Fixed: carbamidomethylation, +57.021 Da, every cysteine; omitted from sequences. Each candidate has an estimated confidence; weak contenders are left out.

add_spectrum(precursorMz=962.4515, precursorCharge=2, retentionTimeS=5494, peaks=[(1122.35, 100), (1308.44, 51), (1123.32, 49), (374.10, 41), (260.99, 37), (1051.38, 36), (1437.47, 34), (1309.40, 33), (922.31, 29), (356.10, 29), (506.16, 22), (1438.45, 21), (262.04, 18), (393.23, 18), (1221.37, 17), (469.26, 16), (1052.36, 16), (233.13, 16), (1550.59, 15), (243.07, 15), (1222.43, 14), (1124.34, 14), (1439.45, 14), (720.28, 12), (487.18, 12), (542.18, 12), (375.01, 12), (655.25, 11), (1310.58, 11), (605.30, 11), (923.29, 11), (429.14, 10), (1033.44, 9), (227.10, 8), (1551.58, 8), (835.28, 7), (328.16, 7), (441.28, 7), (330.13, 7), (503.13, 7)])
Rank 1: EMLLESVAESDDVLMDK
Confidence: 0.99
Could also be: -
Modified residues: none | Molecular formula: C80H134N18O32S2 | Precursor error: +1.6 ppm | Intensity explained: 88% | Cleavages seen: 14 of 16 | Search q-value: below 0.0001 | Protein match: Translation elongation factor G (HMPREF0389_01086, D6GQW0) | Position in protein: 196-212 | Stretches of unproven order: E1-M2, D16-K17
Fragment ions: 233.13 = a2, 243.07 = b2-H2O, 260.99 = b2, 262.04 = y2, 356.10 = b3-H2O, 374.10 = b3, 375.01 = b3 13C, 393.23 = y3, 469.26 = b4-H2O, 487.18 = b4, 506.16 = y4, 605.30 = y5, 655.25 = y12 2+, 720.28 = y6, 835.28 = y7, 922.31 = y8, 923.29 = y8 13C, 1033.44 = y9-H2O, 1051.38 = y9, 1052.36 = y9 13C, 1122.35 = y10, 1123.32 = y10 13C, 1221.37 = y11, 1222.43 = y11 13C, 1308.44 = y12, 1309.40 = y12 13C, 1437.47 = y13, 1438.45 = y13 13C, 1550.59 = y14, 1551.58 = y14 13C

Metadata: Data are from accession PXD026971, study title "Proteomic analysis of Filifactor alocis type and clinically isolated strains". Sample: Filifactor alocis. Plate-grown cells (FAA, anaerobic, 3 days) suspended in PBS, digested with PreOmics iST kit; nano-LC C18 (EASY-Spray) 110 min gradient, Orbitrap Fusion DDA, HCD ion trap MS/MS; pooled reference sample for Progenesis label-free quantification. Recorded for this sample: material: cells; medium: fastidious anaerobe agar; time: 3 days; extract: tryptic digest (PreOmics iST). The enzyme used for digestion was trypsin. Peptides were fragmented with HCD and the spectra were recorded on Orbitrap Fusion. MS2 resolution: low (0.5 m/z tolerance).